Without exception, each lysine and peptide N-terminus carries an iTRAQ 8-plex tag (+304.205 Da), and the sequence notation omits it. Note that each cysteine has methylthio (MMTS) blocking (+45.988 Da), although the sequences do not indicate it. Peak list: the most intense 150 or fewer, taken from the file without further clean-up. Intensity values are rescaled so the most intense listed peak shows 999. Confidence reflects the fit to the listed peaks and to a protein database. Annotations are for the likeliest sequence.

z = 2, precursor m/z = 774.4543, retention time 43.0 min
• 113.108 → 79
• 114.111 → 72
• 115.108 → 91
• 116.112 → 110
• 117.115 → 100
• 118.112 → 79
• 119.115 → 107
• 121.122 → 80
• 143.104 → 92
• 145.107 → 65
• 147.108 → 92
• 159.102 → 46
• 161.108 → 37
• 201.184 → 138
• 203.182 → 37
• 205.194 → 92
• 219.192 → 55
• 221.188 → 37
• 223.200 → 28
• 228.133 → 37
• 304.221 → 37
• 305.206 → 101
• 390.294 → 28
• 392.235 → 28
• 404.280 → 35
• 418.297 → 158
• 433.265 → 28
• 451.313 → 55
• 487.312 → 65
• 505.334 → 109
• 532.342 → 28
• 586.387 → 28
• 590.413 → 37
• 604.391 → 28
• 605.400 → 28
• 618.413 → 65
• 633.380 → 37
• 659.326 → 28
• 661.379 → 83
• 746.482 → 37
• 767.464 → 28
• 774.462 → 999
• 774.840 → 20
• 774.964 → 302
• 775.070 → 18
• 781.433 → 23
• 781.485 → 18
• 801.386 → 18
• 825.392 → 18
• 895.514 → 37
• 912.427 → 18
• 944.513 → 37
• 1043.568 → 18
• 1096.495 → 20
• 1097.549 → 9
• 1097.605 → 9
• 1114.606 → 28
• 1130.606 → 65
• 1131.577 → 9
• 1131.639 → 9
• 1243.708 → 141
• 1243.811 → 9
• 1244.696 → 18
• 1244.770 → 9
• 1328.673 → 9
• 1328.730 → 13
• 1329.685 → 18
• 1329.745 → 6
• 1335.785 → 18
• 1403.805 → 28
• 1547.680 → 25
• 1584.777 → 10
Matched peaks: 418.30 [b1], 116.11 [reporter ion], 505.33 [b2], 119.12 [reporter ion], 117.12 [reporter ion], 115.11 [reporter ion], 121.12 [reporter ion], 118.11 [reporter ion], 113.11 [reporter ion], 114.11 [reporter ion], 487.31 [b2-H2O], 1130.61 [y7], 451.31 [y1], 895.51 [b5], 944.51 [y5], 390.29 [a1], 586.39 [b3-H2O], 604.39 [b3], 767.46 [b4], 1043.57 [y6], 1097.61 [b7]
Top candidate: LSVYQAMK [0.99]
Molecular formula: C56[13C]14H118N16[15N]2O18S
Monoisotopic mass: 1546.9003 Da
Error: -4.0 ppm
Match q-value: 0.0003
Protein: Plectin (PLEC, Q15149)
Protein's organism: Homo sapiens
Measured neutral mass: 1546.894 Da
Residues the ladder does not order: A6-M7

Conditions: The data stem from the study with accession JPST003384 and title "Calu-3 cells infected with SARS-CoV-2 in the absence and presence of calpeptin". Organism(s): Homo sapiens. The sample: strain: Calu-3; material: cells. Digested with trypsin. MS used: TripleTOF 5600.